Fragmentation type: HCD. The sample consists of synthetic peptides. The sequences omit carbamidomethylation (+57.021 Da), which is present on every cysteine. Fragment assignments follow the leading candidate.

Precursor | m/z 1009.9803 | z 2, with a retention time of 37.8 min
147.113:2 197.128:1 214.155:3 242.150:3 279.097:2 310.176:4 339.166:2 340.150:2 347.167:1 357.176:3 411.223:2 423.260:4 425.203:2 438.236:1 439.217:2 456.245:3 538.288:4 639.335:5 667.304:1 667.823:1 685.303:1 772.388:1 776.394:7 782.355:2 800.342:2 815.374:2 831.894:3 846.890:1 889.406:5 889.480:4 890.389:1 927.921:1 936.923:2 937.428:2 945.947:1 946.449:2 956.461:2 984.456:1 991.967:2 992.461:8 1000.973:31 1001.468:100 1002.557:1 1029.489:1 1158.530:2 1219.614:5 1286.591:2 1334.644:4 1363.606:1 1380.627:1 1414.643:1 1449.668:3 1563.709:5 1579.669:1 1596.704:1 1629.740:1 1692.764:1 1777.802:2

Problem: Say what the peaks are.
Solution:
147.113 → y1
214.155 → a2
242.150 → b2
310.176 → y2
339.166 → b3-H2O
340.150 → b3-NH3
357.176 → b3
423.260 → y3
438.236 → b4-H2O
439.217 → b4-NH3
456.245 → b4
538.288 → y4
639.335 → y5
667.304 → b6-H2O
667.823 → y11++
776.394 → y6
782.355 → y13++
800.342 → b7
831.894 → y14++
889.406 → y15++
889.480 → y7
927.921 → b16-H2O++
936.923 → b16++
937.428 → y16-NH3++
945.947 → y16++
946.449 → y16++ M+1
1000.973 → precursor-H2O++
1001.468 → precursor-NH3++
1002.557 → y8
1219.614 → y10
1334.644 → y11
1363.606 → b12-NH3
1380.627 → b12
1449.668 → y12
1563.709 → y13
1579.669 → b14-NH3
1596.704 → b14
1692.764 → b15-NH3
1777.802 → y15

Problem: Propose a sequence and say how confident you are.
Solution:
  QLDVNDDGCILHTDLYK (confidence 99%)

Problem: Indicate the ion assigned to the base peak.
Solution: m/z 1001.468 represents precursor-NH3++, namely the whole peptide after loss of ammonia.

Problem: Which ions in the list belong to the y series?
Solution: y1, y2, y3, y4, y5, y6, y7, y8, y10, y11, y12, y13, y14, y15 and y16.

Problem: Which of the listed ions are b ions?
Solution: b2, b3, b4, b7, b12, b14 and b16.

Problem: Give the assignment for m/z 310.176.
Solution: m/z 310.176, ion y2, the last 2 residues (YK), charge 1+.